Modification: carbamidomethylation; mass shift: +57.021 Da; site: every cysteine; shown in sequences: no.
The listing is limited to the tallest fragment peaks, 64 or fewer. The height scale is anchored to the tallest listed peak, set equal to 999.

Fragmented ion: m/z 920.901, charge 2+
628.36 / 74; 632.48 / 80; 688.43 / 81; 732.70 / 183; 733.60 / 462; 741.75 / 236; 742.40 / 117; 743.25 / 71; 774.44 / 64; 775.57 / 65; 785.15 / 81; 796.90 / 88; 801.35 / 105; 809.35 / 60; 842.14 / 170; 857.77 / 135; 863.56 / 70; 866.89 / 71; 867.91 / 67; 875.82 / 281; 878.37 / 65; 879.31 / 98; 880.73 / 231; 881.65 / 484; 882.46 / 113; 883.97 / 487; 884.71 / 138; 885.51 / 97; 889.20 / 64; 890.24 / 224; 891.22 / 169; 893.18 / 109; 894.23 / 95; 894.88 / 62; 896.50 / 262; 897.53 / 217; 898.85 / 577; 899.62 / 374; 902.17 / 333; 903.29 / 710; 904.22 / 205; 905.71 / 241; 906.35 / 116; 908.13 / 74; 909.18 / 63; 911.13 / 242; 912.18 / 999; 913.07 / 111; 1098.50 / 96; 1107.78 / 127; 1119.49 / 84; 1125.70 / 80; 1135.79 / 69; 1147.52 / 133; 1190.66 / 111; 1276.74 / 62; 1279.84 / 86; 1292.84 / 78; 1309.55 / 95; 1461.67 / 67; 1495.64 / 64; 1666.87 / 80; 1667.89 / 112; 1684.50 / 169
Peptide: GTAEQFSYCSGVGGVSGR with a sodium ion in place of a proton (+21.982 Da); the site is not settled [30%]
Neutral mass: 1839.787 Da
What each peak is: 688.43 (y8); 775.57 (y9 +S); 1098.50 (y11 +YC); 842.14 (y16++); 906.35 (b8); 1309.55 (b12); 1666.87 (b17); 889.20 (b8-NH3); 628.36 (a6); 878.37 (a8); 912.18 (prec-H2O++)

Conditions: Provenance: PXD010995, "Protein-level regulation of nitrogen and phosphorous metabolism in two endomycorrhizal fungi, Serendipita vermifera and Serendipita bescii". Biological source: Serendipita vermifera MAFF 305830. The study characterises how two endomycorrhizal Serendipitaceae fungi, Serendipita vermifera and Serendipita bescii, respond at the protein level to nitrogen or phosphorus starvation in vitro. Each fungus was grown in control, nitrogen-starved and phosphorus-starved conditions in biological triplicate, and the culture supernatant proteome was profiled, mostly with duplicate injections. Conditions of this sample: method: 2D LC-MS/MS, LTQ Orbitrap. Protease for the digest: trypsin. MS2 resolution: low (0.5 m/z tolerance).